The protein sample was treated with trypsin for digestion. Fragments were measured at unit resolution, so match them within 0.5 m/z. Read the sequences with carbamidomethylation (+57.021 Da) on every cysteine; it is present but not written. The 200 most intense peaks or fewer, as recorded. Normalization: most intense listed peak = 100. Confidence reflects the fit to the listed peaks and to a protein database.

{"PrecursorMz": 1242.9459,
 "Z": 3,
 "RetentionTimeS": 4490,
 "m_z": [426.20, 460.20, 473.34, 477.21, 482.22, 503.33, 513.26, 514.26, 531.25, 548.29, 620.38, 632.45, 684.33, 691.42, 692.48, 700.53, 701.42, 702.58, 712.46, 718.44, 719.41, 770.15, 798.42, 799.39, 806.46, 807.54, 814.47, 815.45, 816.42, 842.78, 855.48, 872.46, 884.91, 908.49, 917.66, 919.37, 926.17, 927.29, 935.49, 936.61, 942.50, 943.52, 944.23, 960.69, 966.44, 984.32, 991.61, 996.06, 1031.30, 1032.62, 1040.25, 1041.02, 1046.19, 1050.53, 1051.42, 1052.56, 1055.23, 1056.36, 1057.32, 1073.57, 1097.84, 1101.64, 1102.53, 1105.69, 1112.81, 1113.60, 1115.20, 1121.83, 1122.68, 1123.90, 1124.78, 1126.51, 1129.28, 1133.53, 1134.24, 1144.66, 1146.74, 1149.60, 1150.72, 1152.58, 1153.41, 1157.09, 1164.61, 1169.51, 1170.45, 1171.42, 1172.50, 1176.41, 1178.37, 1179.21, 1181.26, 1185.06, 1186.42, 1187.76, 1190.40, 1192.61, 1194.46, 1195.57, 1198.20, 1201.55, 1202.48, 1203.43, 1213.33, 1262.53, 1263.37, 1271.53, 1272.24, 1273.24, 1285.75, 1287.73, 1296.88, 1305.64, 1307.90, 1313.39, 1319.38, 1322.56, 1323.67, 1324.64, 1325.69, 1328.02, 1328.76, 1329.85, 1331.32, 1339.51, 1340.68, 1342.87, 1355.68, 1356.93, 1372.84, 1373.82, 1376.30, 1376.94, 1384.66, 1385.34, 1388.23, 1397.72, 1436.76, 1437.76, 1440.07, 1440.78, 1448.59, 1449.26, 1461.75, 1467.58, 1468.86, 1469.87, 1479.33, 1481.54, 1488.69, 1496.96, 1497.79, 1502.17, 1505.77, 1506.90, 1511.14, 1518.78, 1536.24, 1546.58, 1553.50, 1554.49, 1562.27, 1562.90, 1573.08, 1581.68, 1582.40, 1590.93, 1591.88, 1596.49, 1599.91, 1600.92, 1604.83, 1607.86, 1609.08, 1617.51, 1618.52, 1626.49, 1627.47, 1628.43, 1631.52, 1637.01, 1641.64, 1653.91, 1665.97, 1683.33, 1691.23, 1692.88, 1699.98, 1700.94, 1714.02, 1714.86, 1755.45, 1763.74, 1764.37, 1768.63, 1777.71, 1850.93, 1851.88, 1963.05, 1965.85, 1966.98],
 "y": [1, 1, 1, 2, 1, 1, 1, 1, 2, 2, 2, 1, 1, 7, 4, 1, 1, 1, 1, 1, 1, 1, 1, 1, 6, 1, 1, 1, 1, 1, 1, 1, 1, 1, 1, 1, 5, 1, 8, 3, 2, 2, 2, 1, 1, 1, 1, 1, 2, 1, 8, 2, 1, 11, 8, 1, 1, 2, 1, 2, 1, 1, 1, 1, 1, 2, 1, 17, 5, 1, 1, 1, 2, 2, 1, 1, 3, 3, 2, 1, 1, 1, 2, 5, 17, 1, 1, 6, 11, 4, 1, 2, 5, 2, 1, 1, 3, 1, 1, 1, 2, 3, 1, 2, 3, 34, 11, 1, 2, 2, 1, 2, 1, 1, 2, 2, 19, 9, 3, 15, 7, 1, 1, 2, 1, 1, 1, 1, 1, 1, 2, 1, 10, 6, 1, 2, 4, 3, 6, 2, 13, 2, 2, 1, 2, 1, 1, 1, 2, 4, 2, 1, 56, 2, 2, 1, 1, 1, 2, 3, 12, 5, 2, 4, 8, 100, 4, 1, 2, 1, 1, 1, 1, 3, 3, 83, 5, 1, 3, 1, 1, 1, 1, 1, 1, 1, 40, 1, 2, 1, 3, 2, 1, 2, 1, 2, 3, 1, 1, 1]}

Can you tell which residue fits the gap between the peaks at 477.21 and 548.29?
Observed difference: 71.08. Matching residue: alanine (A). Residue mass: 71.04.

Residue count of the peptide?
The peptide is 32 residues long.

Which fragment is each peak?
b4 = 477.21; b5-NH3 = 531.25; b5 = 548.29; y5 = 620.38; y6 = 691.42; y6 isotope = 692.48; y7 = 806.46; y7 isotope = 807.54; y16^2 = 926.17; y8 = 935.49; y8 isotope = 936.61; b9-H2O = 942.50; b9-H2O isotope = 943.52; y18^2 = 1040.25; y9 = 1050.53; y9 isotope = 1051.42; b10 = 1073.57; y19^2 = 1121.83; y10 = 1149.60; y10 isotope = 1150.72; y20^2 = 1178.37; y21^2 = 1271.53; y12 = 1323.67; y12 isotope = 1324.64; y22^2 = 1328.02; y23^2 = 1384.66; y13 = 1436.76; y13 isotope = 1437.76; y24^2 = 1448.59; b13-NH3 = 1468.86; b13-NH3 isotope = 1469.87; b27^2 = 1554.49; y26^2 = 1562.27; y15 = 1714.02; y15 isotope = 1714.86; y16 = 1850.93; y16 isotope = 1851.88

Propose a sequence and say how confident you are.
SNQFAGLNQLIWLYLDHNYISSVDEDAFQGIR, 0.99

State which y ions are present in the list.
y5, y6, y7, y8, y9, y10, y12, y13, y15, y16, y18, y19, y20, y21, y22, y23, y24 and y26.